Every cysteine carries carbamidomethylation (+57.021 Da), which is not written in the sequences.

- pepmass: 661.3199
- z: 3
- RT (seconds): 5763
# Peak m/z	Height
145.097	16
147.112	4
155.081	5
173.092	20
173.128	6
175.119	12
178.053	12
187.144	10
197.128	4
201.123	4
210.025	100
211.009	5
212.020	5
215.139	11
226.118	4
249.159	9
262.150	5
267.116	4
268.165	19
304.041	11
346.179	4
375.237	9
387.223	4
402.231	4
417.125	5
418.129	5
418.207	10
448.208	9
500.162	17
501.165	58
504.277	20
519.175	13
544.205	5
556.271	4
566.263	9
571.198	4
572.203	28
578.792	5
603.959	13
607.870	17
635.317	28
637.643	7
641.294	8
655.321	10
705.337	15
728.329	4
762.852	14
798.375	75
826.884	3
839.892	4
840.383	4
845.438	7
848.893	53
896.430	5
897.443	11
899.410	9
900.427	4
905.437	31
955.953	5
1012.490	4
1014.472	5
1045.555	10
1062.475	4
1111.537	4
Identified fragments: no assignments
Potential peptides: no reliable match
Observed mass: 1980.938 Da

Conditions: The study's record names Homo sapiens and Mus musculus. Digestion: trypsin. Note that the instrument was Q Exactive.